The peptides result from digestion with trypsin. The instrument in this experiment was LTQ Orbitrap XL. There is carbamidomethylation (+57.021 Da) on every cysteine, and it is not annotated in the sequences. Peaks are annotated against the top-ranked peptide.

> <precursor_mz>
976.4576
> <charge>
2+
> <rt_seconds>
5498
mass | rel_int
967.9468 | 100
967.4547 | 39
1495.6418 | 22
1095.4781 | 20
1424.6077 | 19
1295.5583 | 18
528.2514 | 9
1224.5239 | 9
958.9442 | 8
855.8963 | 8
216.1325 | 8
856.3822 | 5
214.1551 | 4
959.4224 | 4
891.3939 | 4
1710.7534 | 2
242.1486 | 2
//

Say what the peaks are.
ion	m/z
a2	214.1551
int(SK)	216.1325
b2	242.1486
y4	528.2514
y15^2	855.8963
y7	891.3939
parent-H2O^2	967.4547
parent-NH3^2	967.9468
y9	1095.4781
y10	1224.5239
y11	1295.5583
y12	1424.6077
y13	1495.6418
y15	1710.7534

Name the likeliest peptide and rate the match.
1. QLSKAEAEGFYAEHSER [almost certain]

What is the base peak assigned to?
The ion parent-NH3^2 accounts for m/z 967.9468: the whole peptide after loss of ammonia.

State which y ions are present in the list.
y4, y7, y9, y10, y11, y12, y13 and y15.

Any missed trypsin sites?
Missed cleavages: 1; C-terminal to K4.